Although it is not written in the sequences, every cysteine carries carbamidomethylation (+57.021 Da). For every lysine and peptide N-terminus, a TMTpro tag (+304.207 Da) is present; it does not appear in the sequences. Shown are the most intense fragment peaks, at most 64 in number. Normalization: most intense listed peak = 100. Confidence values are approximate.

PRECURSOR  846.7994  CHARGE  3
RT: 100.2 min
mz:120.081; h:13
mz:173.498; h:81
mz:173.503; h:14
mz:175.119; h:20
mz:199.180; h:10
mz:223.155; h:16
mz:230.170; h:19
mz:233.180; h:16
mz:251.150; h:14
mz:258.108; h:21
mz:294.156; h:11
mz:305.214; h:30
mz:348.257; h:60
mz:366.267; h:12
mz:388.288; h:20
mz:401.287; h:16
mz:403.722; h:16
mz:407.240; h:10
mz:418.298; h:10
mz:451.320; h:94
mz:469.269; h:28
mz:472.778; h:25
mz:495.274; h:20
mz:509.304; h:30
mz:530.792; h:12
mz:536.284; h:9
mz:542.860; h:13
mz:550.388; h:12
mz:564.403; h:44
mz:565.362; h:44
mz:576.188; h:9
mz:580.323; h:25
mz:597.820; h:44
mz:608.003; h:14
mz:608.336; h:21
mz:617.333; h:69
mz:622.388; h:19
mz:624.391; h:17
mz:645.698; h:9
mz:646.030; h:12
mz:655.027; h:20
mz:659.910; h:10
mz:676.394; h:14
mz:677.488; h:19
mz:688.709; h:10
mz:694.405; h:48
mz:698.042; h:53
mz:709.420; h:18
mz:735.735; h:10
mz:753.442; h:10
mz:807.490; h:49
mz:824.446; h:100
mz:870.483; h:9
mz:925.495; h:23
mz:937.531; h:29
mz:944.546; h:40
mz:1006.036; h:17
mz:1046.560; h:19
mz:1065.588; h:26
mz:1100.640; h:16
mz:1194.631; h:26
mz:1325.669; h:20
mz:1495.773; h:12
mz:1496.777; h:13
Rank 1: GFLSDLQEMLGVHLENK (very strong)
Chemical formula: C101[13C]14H186N24[15N]4O33S
Theoretical neutral mass: 2537.3809 Da
Mass error: -1.8 ppm
Explained intensity: 43%
Measured neutral mass: 2537.376 Da
Residues the ladder does not order: G1-F2
Assigned peaks:
120.081 imm F
294.156 int. GVH
305.214 intact tag
407.240 int. LGVH
451.320 y1
472.778 y5++
509.304 b2
565.362 y2
622.388 b3
676.394 y3-H2O
694.405 y3
709.420 b4
807.490 y4
824.446 b5
937.531 b6
944.546 y5
1065.588 b7
1100.640 y7
1194.631 b8
1325.669 b9
1495.773 b11
1496.777 b11 isotope

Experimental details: Source species: Rattus norvegicus. Sample conditions: material: whole brain. Digestion was done with trypsin. Which instrument and fragmentation? Orbitrap Fusion and HCD.